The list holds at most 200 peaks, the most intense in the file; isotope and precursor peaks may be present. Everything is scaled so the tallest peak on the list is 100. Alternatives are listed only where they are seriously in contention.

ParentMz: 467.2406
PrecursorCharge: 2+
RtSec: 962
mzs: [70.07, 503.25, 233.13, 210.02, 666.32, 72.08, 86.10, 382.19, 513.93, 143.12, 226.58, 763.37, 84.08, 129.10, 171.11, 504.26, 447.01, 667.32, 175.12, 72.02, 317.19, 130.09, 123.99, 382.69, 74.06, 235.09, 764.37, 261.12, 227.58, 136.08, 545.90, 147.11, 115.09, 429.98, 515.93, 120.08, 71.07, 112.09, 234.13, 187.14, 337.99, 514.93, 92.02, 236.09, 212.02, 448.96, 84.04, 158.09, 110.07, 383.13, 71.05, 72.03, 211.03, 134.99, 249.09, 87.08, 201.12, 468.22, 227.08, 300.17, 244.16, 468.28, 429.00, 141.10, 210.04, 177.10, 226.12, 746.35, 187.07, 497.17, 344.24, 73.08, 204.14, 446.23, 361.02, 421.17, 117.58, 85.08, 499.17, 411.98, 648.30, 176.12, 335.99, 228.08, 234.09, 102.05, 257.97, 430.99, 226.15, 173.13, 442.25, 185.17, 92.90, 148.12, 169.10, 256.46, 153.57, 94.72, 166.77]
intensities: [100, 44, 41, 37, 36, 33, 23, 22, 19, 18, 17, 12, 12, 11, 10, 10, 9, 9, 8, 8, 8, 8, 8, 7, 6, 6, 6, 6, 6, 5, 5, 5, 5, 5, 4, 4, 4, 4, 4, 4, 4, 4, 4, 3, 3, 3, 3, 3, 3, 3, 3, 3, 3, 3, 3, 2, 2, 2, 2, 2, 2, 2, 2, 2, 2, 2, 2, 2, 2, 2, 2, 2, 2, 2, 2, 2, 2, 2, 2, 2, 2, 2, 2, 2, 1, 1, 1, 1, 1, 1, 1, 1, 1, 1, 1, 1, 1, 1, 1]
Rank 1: VAPYGEAAR
Probability correct: 0.99
Lower-ranked matches: nothing close
Modified residues: none | Precursor error: -5.3 ppm | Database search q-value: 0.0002 | Precursor neutral mass: 932.467 Da | Order taken from the database: V1-A2
Peak labels: 70.07 immonium P, 71.07 immonium P 13C, 72.08 immonium V, 73.08 immonium V 13C, 84.04 immonium E-H2O, 102.05 immonium E, 112.09 immonium R-NH3, 136.08 immonium Y, 141.10 int(AP-CO), 143.12 a(2), 158.09 y(1)-NH3, 169.10 int(AP), 171.11 b(2), 175.12 y(1), 176.12 y(1) 13C, 187.07 int(GE), 233.13 int(PY-CO), 234.13 int(PY-CO) 13C, 261.12 int(PY), 300.17 y(3)-NH3, 317.19 y(3), 382.19 y(7) 2+, 382.69 y(7) 2+ 13C, 421.17 int(YGEA), 446.23 y(4), 503.25 y(5), 504.26 y(5) 13C, 666.32 y(6), 667.32 y(6) 13C, 746.35 y(7)-NH3, 763.37 y(7), 764.37 y(7) 13C

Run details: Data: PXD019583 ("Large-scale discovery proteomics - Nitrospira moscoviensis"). This one is from Nitrospira moscoviensis. The sample: run type: fraction series; strain: M-1; genome: NZ_CP011801.1; material: cells; medium: NOB mineral salts medium with nitrite; setting: membrane bioreactor, steady state; extract: soluble protein fraction, high pH reversed-phase fractionated; fraction: high pH fraction 2. Digest: trypsin. Analysis was carried out on Q Exactive.